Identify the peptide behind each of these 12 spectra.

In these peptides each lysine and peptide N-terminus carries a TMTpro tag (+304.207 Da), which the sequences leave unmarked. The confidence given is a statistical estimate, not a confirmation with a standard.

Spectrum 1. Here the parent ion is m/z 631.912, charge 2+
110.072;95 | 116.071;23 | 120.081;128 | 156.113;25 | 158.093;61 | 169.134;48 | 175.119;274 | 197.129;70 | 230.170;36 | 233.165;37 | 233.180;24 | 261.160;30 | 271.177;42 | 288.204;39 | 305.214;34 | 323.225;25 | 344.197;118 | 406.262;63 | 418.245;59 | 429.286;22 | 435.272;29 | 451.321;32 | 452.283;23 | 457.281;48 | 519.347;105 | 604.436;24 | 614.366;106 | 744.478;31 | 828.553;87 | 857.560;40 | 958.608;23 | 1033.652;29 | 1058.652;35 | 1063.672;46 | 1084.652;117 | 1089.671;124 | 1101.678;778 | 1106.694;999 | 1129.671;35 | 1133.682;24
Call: TLLPVFLR (98%)
What each peak is:
110.072;95 = none | 116.071;23 = none | 120.081;128 = imm. F | 156.113;25 = none | 158.093;61 = y1-NH3 | 169.134;48 = none | 175.119;274 = y1 | 197.129;70 = none | 230.170;36 = none | 233.165;37 = none | 233.180;24 = none | 261.160;30 = none | 271.177;42 = y2-NH3 | 288.204;39 = y2 | 305.214;34 = tag ion | 323.225;25 = none | 344.197;118 = internal PVF | 406.262;63 = b1 | 418.245;59 = y3-NH3 | 429.286;22 = y7 2+ | 435.272;29 = y3 | 451.321;32 = none | 452.283;23 = none | 457.281;48 = internal LPVF | 519.347;105 = b2 | 604.436;24 = a3 | 614.366;106 = y5-NH3 | 744.478;31 = y6 | 828.553;87 = b5 | 857.560;40 = y7 | 958.608;23 = none | 1033.652;29 = none | 1058.652;35 = none | 1063.672;46 = none | 1084.652;117 = none | 1089.671;124 = none | 1101.678;778 = none | 1106.694;999 = none | 1129.671;35 = none | 1133.682;24 = none

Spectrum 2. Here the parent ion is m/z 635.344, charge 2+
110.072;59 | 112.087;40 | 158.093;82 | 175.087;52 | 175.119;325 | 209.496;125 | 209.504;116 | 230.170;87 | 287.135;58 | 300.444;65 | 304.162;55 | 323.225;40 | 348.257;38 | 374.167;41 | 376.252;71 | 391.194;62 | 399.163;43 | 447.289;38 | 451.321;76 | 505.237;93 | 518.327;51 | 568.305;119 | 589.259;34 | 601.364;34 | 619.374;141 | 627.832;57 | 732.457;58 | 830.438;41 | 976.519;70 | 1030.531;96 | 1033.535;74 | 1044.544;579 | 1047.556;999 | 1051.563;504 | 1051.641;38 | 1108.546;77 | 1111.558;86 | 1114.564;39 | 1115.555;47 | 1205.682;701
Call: AAATLM[Oxidation]SER (99%)
What each peak is:
110.072;59 = none | 112.087;40 = imm. R-NH3 | 158.093;82 = y1-NH3 | 175.087;52 = none | 175.119;325 = y1 | 209.496;125 = none | 209.504;116 = none | 230.170;87 = none | 287.135;58 = y2-NH3 | 300.444;65 = none | 304.162;55 = y2 | 323.225;40 = none | 348.257;38 = a1 | 374.167;41 = y3-NH3 | 376.252;71 = b1 | 391.194;62 = y3 | 399.163;43 = none | 447.289;38 = b2 | 451.321;76 = none | 505.237;93 = none | 518.327;51 = b3 | 568.305;119 = none | 589.259;34 = none | 601.364;34 = b4-H2O | 619.374;141 = b4 | 627.832;57 = none | 732.457;58 = b5 | 830.438;41 = y8-CH4SO | 976.519;70 = none | 1030.531;96 = none | 1033.535;74 = none | 1044.544;579 = none | 1047.556;999 = none | 1051.563;504 = none | 1051.641;38 = none | 1108.546;77 = none | 1111.558;86 = none | 1114.564;39 = none | 1115.555;47 = none | 1205.682;701 = none

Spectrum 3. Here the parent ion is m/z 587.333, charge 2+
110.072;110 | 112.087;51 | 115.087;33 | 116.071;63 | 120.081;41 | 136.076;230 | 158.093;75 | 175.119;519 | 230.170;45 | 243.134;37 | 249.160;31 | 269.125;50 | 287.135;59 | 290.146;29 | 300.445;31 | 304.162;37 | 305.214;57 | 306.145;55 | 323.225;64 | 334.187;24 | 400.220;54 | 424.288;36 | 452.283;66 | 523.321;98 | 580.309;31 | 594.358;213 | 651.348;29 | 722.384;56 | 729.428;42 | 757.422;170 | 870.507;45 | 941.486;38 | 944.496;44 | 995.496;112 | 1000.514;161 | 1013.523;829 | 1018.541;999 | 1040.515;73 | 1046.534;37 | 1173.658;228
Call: FAAYLER (99%)
What each peak is:
110.072;110 = none | 112.087;51 = imm. R-NH3 | 115.087;33 = none | 116.071;63 = none | 120.081;41 = imm. F | 136.076;230 = imm. Y | 158.093;75 = y1-NH3 | 175.119;519 = y1 | 230.170;45 = none | 243.134;37 = none | 249.160;31 = none | 269.125;50 = none | 287.135;59 = y2-NH3 | 290.146;29 = none | 300.445;31 = none | 304.162;37 = y2 | 305.214;57 = tag ion | 306.145;55 = internal AAY | 323.225;64 = none | 334.187;24 = none | 400.220;54 = y3-NH3 | 424.288;36 = a1 | 452.283;66 = b1 | 523.321;98 = b2 | 580.309;31 = y4 | 594.358;213 = b3 | 651.348;29 = y5 | 722.384;56 = y6 | 729.428;42 = a4 | 757.422;170 = b4 | 870.507;45 = b5 | 941.486;38 = none | 944.496;44 = none | 995.496;112 = none | 1000.514;161 = none | 1013.523;829 = none | 1018.541;999 = none | 1040.515;73 = none | 1046.534;37 = none | 1173.658;228 = prec

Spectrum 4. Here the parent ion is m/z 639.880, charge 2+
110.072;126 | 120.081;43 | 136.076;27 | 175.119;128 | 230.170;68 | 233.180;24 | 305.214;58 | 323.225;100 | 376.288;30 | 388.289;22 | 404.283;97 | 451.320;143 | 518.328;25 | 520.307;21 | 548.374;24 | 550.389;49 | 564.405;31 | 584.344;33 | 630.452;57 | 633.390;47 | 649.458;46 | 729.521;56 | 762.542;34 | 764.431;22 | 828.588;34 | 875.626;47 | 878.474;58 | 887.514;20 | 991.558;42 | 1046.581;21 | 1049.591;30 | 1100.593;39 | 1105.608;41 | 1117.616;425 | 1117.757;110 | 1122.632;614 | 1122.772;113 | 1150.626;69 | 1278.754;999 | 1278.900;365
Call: SQLMNLIR (90%)
What each peak is:
110.072;126 = none | 120.081;43 = none | 136.076;27 = none | 175.119;128 = y1 | 230.170;68 = none | 233.180;24 = none | 305.214;58 = tag ion | 323.225;100 = none | 376.288;30 = none | 388.289;22 = none | 404.283;97 = none | 451.320;143 = none | 518.328;25 = none | 520.307;21 = b2 | 548.374;24 = none | 550.389;49 = none | 564.405;31 = none | 584.344;33 = none | 630.452;57 = none | 633.390;47 = b3 | 649.458;46 = none | 729.521;56 = none | 762.542;34 = none | 764.431;22 = b4 | 828.588;34 = none | 875.626;47 = none | 878.474;58 = b5 | 887.514;20 = y7 | 991.558;42 = b6 | 1046.581;21 = none | 1049.591;30 = none | 1100.593;39 = none | 1105.608;41 = none | 1117.616;425 = none | 1117.757;110 = none | 1122.632;614 = none | 1122.772;113 = none | 1150.626;69 = none | 1278.754;999 = prec | 1278.900;365 = none

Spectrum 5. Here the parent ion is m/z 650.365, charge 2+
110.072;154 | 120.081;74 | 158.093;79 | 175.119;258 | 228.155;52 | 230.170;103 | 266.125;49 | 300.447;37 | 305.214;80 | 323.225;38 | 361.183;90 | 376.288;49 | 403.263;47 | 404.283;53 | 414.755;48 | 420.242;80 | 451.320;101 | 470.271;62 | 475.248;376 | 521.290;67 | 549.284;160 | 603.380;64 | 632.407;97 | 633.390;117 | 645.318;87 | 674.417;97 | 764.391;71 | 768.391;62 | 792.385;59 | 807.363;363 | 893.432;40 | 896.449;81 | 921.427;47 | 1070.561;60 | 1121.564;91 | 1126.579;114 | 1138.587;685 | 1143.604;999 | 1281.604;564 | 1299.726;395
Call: VQAAHQWR (99%)
What each peak is:
110.072;154 = imm. H | 120.081;74 = none | 158.093;79 = y1-NH3 | 175.119;258 = y1 | 228.155;52 = none | 230.170;103 = none | 266.125;49 = none | 300.447;37 = none | 305.214;80 = tag ion | 323.225;38 = none | 361.183;90 = none | 376.288;49 = a1 | 403.263;47 = none | 404.283;53 = b1 | 414.755;48 = none | 420.242;80 = none | 451.320;101 = none | 470.271;62 = b6 2+ | 475.248;376 = none | 521.290;67 = none | 549.284;160 = none | 603.380;64 = b3 | 632.407;97 = none | 633.390;117 = none | 645.318;87 = none | 674.417;97 = b4 | 764.391;71 = none | 768.391;62 = y6 | 792.385;59 = none | 807.363;363 = none | 893.432;40 = none | 896.449;81 = y7 | 921.427;47 = none | 1070.561;60 = none | 1121.564;91 = none | 1126.579;114 = none | 1138.587;685 = none | 1143.604;999 = none | 1281.604;564 = none | 1299.726;395 = prec

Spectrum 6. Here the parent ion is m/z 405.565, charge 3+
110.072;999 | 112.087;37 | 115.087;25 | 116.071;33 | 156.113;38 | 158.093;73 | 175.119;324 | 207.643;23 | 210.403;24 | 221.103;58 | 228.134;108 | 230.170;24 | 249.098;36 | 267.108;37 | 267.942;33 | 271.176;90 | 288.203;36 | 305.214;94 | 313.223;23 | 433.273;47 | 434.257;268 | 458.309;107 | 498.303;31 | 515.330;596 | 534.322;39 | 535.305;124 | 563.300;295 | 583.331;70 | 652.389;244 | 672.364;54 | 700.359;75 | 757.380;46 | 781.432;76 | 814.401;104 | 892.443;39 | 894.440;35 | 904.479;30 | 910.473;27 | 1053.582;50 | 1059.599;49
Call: EEHGGLIR (99%)
What each peak is:
110.072;999 = imm. H | 112.087;37 = imm. R-NH3 | 115.087;25 = none | 116.071;33 = none | 156.113;38 = none | 158.093;73 = y1-NH3 | 175.119;324 = y1 | 207.643;23 = none | 210.403;24 = none | 221.103;58 = none | 228.134;108 = internal GGL | 230.170;24 = none | 249.098;36 = internal EH-H2O | 267.108;37 = internal EH | 267.942;33 = none | 271.176;90 = y2-NH3 | 288.203;36 = y2 | 305.214;94 = tag ion | 313.223;23 = none | 433.273;47 = none | 434.257;268 = b1 | 458.309;107 = y4 | 498.303;31 = y5-NH3 | 515.330;596 = y5 | 534.322;39 = none | 535.305;124 = a2 | 563.300;295 = b2 | 583.331;70 = none | 652.389;244 = y6 | 672.364;54 = a3 | 700.359;75 = b3 | 757.380;46 = b4 | 781.432;76 = y7 | 814.401;104 = b5 | 892.443;39 = none | 894.440;35 = none | 904.479;30 = none | 910.473;27 = none | 1053.582;50 = none | 1059.599;49 = none

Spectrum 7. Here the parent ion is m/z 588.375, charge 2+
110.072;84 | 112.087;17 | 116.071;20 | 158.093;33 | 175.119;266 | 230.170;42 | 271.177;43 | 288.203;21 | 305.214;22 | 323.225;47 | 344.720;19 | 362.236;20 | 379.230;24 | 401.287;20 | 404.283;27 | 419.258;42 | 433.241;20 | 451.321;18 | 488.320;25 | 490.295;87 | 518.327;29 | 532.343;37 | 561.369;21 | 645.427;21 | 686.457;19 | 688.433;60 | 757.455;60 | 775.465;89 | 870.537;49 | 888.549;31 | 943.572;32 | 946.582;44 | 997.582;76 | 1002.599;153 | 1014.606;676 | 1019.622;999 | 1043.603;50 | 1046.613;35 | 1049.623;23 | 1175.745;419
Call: GQVVSLIR (99%)
What each peak is:
110.072;84 = none | 112.087;17 = imm. R-NH3 | 116.071;20 = none | 158.093;33 = y1-NH3 | 175.119;266 = y1 | 230.170;42 = none | 271.177;43 = y2-NH3 | 288.203;21 = y2 | 305.214;22 = tag ion | 323.225;47 = none | 344.720;19 = none | 362.236;20 = b1 | 379.230;24 = none | 401.287;20 = y3 | 404.283;27 = none | 419.258;42 = none | 433.241;20 = none | 451.321;18 = none | 488.320;25 = y4 | 490.295;87 = b2 | 518.327;29 = none | 532.343;37 = none | 561.369;21 = a3 | 645.427;21 = none | 686.457;19 = y6 | 688.433;60 = b4 | 757.455;60 = b5-H2O | 775.465;89 = b5 | 870.537;49 = b6-H2O | 888.549;31 = b6 | 943.572;32 = none | 946.582;44 = none | 997.582;76 = none | 1002.599;153 = none | 1014.606;676 = none | 1019.622;999 = none | 1043.603;50 = none | 1046.613;35 = none | 1049.623;23 = none | 1175.745;419 = prec

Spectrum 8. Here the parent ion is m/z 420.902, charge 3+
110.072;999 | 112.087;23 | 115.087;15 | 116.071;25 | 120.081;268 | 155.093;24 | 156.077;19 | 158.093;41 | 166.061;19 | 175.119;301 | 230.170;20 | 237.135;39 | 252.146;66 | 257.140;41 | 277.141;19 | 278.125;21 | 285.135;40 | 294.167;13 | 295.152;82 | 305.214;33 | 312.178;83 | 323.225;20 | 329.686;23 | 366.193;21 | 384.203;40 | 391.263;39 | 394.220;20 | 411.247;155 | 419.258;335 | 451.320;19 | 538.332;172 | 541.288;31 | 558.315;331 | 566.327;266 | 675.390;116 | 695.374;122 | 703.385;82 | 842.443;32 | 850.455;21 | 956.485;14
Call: NFHFVHR (99%)
What each peak is:
110.072;999 = imm. H | 112.087;23 = imm. R-NH3 | 115.087;15 = none | 116.071;25 = none | 120.081;268 = imm. F | 155.093;24 = none | 156.077;19 = none | 158.093;41 = y1-NH3 | 166.061;19 = none | 175.119;301 = y1 | 230.170;20 = none | 237.135;39 = internal VH | 252.146;66 = none | 257.140;41 = internal FH-CO | 277.141;19 = none | 278.125;21 = none | 285.135;40 = internal FH | 294.167;13 = y2-H2O | 295.152;82 = y2-NH3 | 305.214;33 = tag ion | 312.178;83 = y2 | 323.225;20 = none | 329.686;23 = none | 366.193;21 = none | 384.203;40 = internal HFV | 391.263;39 = a1 | 394.220;20 = y3-NH3 | 411.247;155 = y3 | 419.258;335 = b1 | 451.320;19 = none | 538.332;172 = a2 | 541.288;31 = y4-NH3 | 558.315;331 = y4 | 566.327;266 = b2 | 675.390;116 = a3 | 695.374;122 = y5 | 703.385;82 = b3 | 842.443;32 = y6 | 850.455;21 = b4 | 956.485;14 = none

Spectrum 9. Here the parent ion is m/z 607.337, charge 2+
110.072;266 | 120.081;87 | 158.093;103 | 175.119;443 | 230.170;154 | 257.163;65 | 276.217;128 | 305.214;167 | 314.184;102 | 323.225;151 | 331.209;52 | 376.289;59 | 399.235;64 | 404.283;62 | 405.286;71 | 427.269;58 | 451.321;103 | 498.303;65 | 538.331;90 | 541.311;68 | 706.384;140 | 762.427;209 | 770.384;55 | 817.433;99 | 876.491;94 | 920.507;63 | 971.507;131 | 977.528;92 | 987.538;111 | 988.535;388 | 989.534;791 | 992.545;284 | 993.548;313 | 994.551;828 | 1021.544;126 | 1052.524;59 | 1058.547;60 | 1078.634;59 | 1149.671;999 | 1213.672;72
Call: M[Oxidation]GFNIGVR (99%)
What each peak is:
110.072;266 = none | 120.081;87 = imm. F | 158.093;103 = y1-NH3 | 175.119;443 = y1 | 230.170;154 = none | 257.163;65 = y2-NH3 | 276.217;128 = none | 305.214;167 = tag ion | 314.184;102 = y3-NH3 | 323.225;151 = none | 331.209;52 = y3 | 376.289;59 = none | 399.235;64 = none | 404.283;62 = none | 405.286;71 = none | 427.269;58 = y4-NH3 | 451.321;103 = none | 498.303;65 = none | 538.331;90 = none | 541.311;68 = y5-NH3 | 706.384;140 = b4-CH4SO | 762.427;209 = y7 | 770.384;55 = b4 | 817.433;99 = none | 876.491;94 = b6-CH4SO | 920.507;63 = none | 971.507;131 = none | 977.528;92 = none | 987.538;111 = none | 988.535;388 = none | 989.534;791 = none | 992.545;284 = none | 993.548;313 = none | 994.551;828 = none | 1021.544;126 = b7-H2O | 1052.524;59 = none | 1058.547;60 = none | 1078.634;59 = none | 1149.671;999 = none | 1213.672;72 = prec

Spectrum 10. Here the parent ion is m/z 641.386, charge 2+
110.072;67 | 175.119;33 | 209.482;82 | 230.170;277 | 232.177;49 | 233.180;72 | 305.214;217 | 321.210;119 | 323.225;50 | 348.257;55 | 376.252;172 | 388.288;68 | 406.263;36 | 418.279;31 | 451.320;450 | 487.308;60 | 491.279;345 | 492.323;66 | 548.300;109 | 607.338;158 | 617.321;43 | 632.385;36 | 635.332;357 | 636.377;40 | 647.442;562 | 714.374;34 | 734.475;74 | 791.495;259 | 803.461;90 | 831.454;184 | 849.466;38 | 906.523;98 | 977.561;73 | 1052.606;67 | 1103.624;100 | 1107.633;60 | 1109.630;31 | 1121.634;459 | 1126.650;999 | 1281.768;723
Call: ADGSPVK (99%)
What each peak is:
110.072;67 = none | 175.119;33 = none | 209.482;82 = none | 230.170;277 = none | 232.177;49 = none | 233.180;72 = none | 305.214;217 = tag ion | 321.210;119 = none | 323.225;50 = none | 348.257;55 = a1 | 376.252;172 = b1 | 388.288;68 = none | 406.263;36 = none | 418.279;31 = none | 451.320;450 = y1 | 487.308;60 = none | 491.279;345 = b2 | 492.323;66 = none | 548.300;109 = b3 | 607.338;158 = a4 | 617.321;43 = b4-H2O | 632.385;36 = prec-H2O 2+ | 635.332;357 = b4 | 636.377;40 = none | 647.442;562 = y3 | 714.374;34 = b5-H2O | 734.475;74 = y4 | 791.495;259 = y5 | 803.461;90 = a6 | 831.454;184 = b6 | 849.466;38 = none | 906.523;98 = y6 | 977.561;73 = none | 1052.606;67 = none | 1103.624;100 = none | 1107.633;60 = none | 1109.630;31 = none | 1121.634;459 = none | 1126.650;999 = none | 1281.768;723 = prec

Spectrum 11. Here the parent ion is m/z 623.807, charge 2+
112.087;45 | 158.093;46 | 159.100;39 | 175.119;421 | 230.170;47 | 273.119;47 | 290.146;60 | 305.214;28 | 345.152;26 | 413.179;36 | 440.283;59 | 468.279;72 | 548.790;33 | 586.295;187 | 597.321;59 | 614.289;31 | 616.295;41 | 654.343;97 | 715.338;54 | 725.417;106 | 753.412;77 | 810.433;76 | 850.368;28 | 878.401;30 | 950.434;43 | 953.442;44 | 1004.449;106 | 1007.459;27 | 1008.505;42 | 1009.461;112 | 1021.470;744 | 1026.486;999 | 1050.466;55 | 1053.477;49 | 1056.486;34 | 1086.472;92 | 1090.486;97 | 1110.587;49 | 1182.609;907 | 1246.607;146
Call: YEGVGM[Oxidation]DR (99%)
What each peak is:
112.087;45 = imm. R-NH3 | 158.093;46 = y1-NH3 | 159.100;39 = none | 175.119;421 = y1 | 230.170;47 = none | 273.119;47 = y2-NH3 | 290.146;60 = y2 | 305.214;28 = tag ion | 345.152;26 = none | 413.179;36 = none | 440.283;59 = a1 | 468.279;72 = b1 | 548.790;33 = none | 586.295;187 = y6-CH4SO | 597.321;59 = b2 | 614.289;31 = none | 616.295;41 = none | 654.343;97 = b3 | 715.338;54 = y7-CH4SO | 725.417;106 = a4 | 753.412;77 = b4 | 810.433;76 = b5 | 850.368;28 = none | 878.401;30 = none | 950.434;43 = none | 953.442;44 = none | 1004.449;106 = none | 1007.459;27 = none | 1008.505;42 = none | 1009.461;112 = none | 1021.470;744 = none | 1026.486;999 = none | 1050.466;55 = none | 1053.477;49 = none | 1056.486;34 = none | 1086.472;92 = none | 1090.486;97 = none | 1110.587;49 = none | 1182.609;907 = none | 1246.607;146 = prec

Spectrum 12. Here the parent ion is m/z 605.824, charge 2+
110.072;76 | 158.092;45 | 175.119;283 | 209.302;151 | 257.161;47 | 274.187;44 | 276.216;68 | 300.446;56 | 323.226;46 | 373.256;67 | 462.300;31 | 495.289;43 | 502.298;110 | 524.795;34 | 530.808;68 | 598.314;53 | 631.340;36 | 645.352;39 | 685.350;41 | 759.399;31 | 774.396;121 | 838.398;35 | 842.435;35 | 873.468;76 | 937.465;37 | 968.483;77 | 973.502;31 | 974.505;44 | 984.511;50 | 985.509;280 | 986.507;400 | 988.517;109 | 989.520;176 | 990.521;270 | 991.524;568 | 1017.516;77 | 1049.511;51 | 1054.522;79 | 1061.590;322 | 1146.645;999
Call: M[Oxidation]QEEVVR (90%)
What each peak is:
110.072;76 = none | 158.092;45 = y1-NH3 | 175.119;283 = y1 | 209.302;151 = none | 257.161;47 = y2-NH3 | 274.187;44 = y2 | 276.216;68 = none | 300.446;56 = none | 323.226;46 = none | 373.256;67 = y3 | 462.300;31 = none | 495.289;43 = none | 502.298;110 = y4 | 524.795;34 = none | 530.808;68 = none | 598.314;53 = none | 631.340;36 = y5 | 645.352;39 = b3-CH4SO | 685.350;41 = none | 759.399;31 = y6 | 774.396;121 = b4-CH4SO | 838.398;35 = b4 | 842.435;35 = none | 873.468;76 = b5-CH4SO | 937.465;37 = b5 | 968.483;77 = none | 973.502;31 = none | 974.505;44 = none | 984.511;50 = none | 985.509;280 = none | 986.507;400 = none | 988.517;109 = none | 989.520;176 = none | 990.521;270 = none | 991.524;568 = none | 1017.516;77 = none | 1049.511;51 = none | 1054.522;79 = none | 1061.590;322 = none | 1146.645;999 = none

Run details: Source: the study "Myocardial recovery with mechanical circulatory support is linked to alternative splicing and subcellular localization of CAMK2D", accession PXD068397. Sample origin: Homo sapiens. Digestion protease: trypsin. Recorded on Q Exactive HF-X. Fragments with a clear isotope pattern were recalculated as singly charged ions.